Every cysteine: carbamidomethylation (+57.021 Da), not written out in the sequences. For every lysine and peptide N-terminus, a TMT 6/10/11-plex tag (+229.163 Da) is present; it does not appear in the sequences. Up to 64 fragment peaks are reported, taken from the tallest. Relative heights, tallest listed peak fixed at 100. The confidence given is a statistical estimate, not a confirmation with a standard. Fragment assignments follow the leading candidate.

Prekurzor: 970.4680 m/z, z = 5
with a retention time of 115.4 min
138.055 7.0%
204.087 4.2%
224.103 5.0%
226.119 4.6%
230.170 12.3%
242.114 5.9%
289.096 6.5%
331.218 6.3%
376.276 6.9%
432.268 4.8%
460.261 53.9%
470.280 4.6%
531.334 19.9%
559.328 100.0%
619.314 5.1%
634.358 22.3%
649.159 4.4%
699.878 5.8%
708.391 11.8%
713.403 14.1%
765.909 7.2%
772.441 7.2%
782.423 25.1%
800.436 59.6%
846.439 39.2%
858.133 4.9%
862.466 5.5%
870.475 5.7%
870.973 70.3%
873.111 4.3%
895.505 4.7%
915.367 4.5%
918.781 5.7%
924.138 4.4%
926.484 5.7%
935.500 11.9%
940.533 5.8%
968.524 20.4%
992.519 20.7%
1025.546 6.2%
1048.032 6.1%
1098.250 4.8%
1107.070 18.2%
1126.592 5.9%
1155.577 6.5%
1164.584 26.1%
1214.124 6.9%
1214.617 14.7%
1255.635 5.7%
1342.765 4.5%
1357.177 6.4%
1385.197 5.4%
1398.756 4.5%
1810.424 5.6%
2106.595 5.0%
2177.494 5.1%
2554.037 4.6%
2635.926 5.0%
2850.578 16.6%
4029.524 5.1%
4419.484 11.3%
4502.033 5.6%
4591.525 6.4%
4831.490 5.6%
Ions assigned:
376.28	y1 +K
634.36	y3 +EE
846.44	y5 +PD
331.22	b1 +T
460.26	b2 +E
559.33	b3 +V
713.40	b5 +PG
800.44	b6 +S
968.52	b8 +PA
1025.55	b9 +G
1126.59	b10 +T
1255.64	b11 +E
782.42	b6-18
432.27	a2
531.33	a3
772.44	a6
940.53	a8
224.10	PGS-18 internal
226.12	PAG internal
242.11	PGS internal
289.10	CQ internal
230.17	whole tag
Proposed peptide: TEVPGSPAGTEGNCQEATGPSTVDTQNEPLDM(ox)KEPDEEK, 0.90
Mods: oxidation on M32 | Formula: C192[13C]12H326N49[15N]3O79S2 | Precursor mass error: +3.9 ppm | Explained intensity: 54% | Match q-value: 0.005 | From protein: Leucine-rich repeat flightless-interacting protein 1 (LRRFIP1, Q32MZ4) | Position in protein: 516-554 | Taxon: Homo sapiens | Observed mass: 4847.304 Da | Stretches of unproven order: P4-G5, P7-A8, G12-E34, P35-D36

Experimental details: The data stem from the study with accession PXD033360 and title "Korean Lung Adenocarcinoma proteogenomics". Origin (species): Homo sapiens. Experimental condition: material: lung tissue; clinical group: never-smoker lung adenocarcinoma without EGFR or ALK alteration; extract: tryptic peptides, high-pH reversed-phase fraction, global proteome; fraction: 2. Enzymatic digestion was performed using trypsin. Setup: Q Exactive, HCD.